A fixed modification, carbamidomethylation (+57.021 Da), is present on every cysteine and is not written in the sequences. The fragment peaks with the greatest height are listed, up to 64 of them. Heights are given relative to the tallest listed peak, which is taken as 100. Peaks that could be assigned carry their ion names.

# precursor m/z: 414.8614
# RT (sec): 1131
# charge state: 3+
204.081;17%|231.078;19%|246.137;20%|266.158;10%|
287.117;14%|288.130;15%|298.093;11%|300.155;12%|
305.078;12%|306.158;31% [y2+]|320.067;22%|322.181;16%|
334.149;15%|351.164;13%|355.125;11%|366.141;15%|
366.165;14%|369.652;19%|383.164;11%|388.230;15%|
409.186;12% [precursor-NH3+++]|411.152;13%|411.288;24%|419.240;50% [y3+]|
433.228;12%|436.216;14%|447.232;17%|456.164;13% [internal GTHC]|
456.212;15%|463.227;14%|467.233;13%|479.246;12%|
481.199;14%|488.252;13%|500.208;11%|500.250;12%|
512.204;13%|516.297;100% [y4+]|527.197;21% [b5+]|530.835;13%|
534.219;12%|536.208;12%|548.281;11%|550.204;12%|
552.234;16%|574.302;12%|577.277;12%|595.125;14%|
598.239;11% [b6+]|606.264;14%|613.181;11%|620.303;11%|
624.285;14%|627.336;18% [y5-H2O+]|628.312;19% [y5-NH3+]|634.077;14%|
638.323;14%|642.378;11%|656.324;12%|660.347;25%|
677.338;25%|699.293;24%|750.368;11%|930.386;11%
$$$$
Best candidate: AGTHCAEPLMR
ID confidence: 0.99
Chemical formula: C50H83N17O16S2; Intensity explained: 26%; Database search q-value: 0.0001; From protein: Cysteine desulfurase (CCNA_01936, A0A0H3CAQ0); Position in protein: 362-372; Neutral mass: 1241.562 Da; Residues the ladder does not order: A1-C5, M10-R11

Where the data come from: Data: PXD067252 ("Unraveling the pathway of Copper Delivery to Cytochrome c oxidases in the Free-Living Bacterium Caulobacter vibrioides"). The sample under study is from Caulobacter vibrioides NA1000. Sample details: strain: NA1000; material: whole cells. Proteins were cut into peptides with trypsin. Instrument: timsTOF Pro.